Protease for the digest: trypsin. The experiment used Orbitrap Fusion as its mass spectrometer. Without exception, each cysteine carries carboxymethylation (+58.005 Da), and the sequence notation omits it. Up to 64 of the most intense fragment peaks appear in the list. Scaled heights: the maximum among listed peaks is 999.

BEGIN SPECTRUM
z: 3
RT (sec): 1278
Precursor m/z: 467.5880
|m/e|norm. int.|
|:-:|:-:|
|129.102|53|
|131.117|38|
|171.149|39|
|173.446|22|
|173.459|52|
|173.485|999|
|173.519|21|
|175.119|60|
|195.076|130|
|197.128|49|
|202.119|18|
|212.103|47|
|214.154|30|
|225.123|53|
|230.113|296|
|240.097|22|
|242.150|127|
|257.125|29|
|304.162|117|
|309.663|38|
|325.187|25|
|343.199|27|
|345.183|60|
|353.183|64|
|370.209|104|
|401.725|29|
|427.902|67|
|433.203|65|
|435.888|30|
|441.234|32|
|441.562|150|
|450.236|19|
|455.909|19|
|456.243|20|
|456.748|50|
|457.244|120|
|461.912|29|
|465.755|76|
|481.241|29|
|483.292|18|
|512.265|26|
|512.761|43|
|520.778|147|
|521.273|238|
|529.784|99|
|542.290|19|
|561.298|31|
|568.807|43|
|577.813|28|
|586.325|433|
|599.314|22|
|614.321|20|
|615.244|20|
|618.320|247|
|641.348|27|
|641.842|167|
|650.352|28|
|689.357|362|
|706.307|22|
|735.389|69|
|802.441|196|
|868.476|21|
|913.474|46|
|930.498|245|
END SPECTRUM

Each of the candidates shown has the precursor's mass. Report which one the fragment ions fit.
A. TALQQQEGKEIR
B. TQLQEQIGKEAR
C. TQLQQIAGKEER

C
b and y ions matched in the spectrum: 3 for A, 8 for B and 18 for C.

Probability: 99%
Annotated peaks:
586.325  y10^2
689.357  y6
230.113  b2
618.320  y5
930.498  y8
521.273  y9-NH3^2
802.441  y7
641.842  y11-NH3^2
520.778  y9-H2O^2
242.150  internal-QL
457.244  y8-NH3^2
304.162  y2
370.209  internal-QLQ
529.784  y9^2
465.755  y8^2
433.203  y3
345.183  y6^2
175.119  y1
456.748  y8-H2O^2
212.103  b2-H2O
913.474  y8-NH3
309.663  y5^2
561.298  y4
214.154  internal-QL-CO
401.725  y7^2
257.125  internal-QQ
461.912  precursor-NH3^3
577.813  y10-NH3^2
650.352  y11^2
641.348  y11-H2O^2
343.199  b3
325.187  b3-H2O
599.314  b5
202.119  a2
483.292  internal-LQQI